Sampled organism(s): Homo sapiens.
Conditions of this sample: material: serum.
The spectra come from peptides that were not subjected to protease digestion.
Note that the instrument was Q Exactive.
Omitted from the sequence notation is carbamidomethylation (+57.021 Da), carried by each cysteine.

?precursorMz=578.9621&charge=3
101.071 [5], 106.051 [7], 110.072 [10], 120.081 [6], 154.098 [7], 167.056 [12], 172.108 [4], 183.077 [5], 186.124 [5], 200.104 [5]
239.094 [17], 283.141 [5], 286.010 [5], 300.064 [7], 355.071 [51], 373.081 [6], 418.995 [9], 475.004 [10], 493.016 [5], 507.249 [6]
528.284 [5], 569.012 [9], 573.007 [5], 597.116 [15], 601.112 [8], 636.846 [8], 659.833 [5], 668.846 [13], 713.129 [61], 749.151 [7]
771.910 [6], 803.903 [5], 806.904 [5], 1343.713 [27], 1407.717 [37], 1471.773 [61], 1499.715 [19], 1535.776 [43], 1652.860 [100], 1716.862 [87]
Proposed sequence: QAGAAGSRM[Oxidation]NFRPGVLS
ID confidence: probable
Molecular formula: C72H119N25O23S; Calculated monoisotopic mass: 1733.8631 Da; Share of listed intensity explained: 36%; Source protein: Inter-alpha-trypsin inhibitor heavy chain H4 (ITIH4, Q14624); Stretches of unproven order: G3-A4, G6-L16
Fragment annotation: a1 (101.071); y1 (106.051); imm(F) (120.081); a2 (172.108); b2-NH3 (183.077); b2 (200.104); y12-CH4SO++ (636.846); y12-H2O++ (659.833); y12++ (668.846); y16-CH4SO++ (771.910); y16++ (803.903); b16-NH3++ (806.904); y13-CH4SO (1343.713); y13 (1407.717); y15-CH4SO (1471.773); b15-NH3 (1499.715); y15 (1535.776)